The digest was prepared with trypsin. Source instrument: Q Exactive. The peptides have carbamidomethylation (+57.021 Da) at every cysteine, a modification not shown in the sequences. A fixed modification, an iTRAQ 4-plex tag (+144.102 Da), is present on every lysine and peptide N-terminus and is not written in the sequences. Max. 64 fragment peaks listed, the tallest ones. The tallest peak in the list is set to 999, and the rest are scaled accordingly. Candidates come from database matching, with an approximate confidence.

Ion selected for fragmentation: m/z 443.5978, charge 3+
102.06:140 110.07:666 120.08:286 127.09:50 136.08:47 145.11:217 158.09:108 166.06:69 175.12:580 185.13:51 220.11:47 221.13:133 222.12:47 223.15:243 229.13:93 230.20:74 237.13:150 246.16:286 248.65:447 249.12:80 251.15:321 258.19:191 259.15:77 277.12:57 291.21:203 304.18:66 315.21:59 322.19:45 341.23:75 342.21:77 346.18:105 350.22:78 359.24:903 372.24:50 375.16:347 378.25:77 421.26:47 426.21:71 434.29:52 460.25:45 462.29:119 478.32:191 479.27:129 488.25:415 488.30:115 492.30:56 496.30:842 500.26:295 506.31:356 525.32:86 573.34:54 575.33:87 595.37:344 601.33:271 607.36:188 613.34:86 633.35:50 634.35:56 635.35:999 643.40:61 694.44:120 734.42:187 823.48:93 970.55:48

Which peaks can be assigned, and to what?
175.12 -> y1 +R, 246.16 -> y2 +A, 496.30 -> y4 +HL, 248.65 -> y4++, 595.37 -> y5 +V, 694.44 -> y6 +V, 823.48 -> y7 +E, 258.19 -> b1 +L, 359.24 -> b2 +T, 506.31 -> b3 +F, 635.35 -> b4 +E, 734.42 -> b5 +V, 970.55 -> b7 +VH, 158.09 -> y1-NH3, 229.13 -> y2-NH3, 342.21 -> y3-NH3, 479.27 -> y4-NH3, 341.23 -> b2-H2O, 488.30 -> b3-H2O, 230.20 -> a1, 478.32 -> a3, 607.36 -> a4, 185.13 -> internal LA, 221.13 -> internal TF-CO, 223.15 -> internal HL-CO, 237.13 -> internal VH, 249.12 -> internal TF, 251.15 -> internal HL, 277.12 -> internal FE, 322.19 -> internal HLA, 350.22 -> internal VHL, 421.26 -> internal VHLA, 102.06 -> imm. E, 110.07 -> imm. H, 120.08 -> imm. F, 145.11 -> cleaved tag

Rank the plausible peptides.
LTFEVVHLAR
Probability: 0.99
Runners-up: none

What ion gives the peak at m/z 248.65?
At m/z 248.65 the ion is y4++, which denotes the last 4 residues (HLAR), charge 2+.